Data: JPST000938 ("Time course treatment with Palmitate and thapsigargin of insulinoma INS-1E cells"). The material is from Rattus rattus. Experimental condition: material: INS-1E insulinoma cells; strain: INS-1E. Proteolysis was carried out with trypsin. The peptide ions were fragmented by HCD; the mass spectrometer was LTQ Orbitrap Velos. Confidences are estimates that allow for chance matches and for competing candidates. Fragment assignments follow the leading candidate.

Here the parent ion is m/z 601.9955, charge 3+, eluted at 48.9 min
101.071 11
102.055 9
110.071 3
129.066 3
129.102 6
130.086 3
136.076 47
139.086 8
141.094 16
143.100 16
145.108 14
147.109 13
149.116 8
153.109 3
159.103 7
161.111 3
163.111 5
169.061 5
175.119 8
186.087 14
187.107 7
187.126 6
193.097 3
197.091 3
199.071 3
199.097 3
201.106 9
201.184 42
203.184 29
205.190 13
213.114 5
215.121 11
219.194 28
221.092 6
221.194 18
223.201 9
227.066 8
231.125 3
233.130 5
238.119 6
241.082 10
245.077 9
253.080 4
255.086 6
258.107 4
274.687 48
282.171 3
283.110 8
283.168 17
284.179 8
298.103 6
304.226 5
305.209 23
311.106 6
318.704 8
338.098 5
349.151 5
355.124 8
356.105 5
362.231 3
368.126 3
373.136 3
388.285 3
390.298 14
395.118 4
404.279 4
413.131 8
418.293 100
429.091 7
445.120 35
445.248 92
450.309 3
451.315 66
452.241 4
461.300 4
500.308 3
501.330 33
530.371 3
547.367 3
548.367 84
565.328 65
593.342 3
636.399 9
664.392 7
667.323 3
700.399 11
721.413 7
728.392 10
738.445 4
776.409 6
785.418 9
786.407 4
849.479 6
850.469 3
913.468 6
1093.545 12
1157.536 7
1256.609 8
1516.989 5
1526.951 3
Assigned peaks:
- immonium Q, 101.071
- immonium E, 102.055
- immonium Y, 136.076
- y2++, 274.687
- tag ion, 305.209
- internal YGQ, 349.151
- internal QED-H2O, 355.124
- internal M[+15.9949]YG, 368.126
- internal QED, 373.136
- a1, 390.298
- b1, 418.293
- y1, 451.315
- b2-CH4SO, 501.330
- y2, 548.367
- b2, 565.328
- b3-CH4SO, 664.392
- a3, 700.399
- b4-CH4SO, 721.413
- b3, 728.392
- b4, 785.418
- b5-CH4SO, 849.479
- b5-CH4SO isotope, 850.469
- b5, 913.468
- b7-CH4SO, 1093.545
- b7, 1157.536
- b8, 1256.609
ID: [+304.2054]-LM[+15.9949]YGQEDVPK[+304.2054]
Assignment confidence: near certain, 99%
Formula: C66[13C]14H130N18[15N]2O24S
Calculated monoisotopic mass: 1802.9698 Da
Bond coverage: 8 of 9
Order taken from the database: E6-D7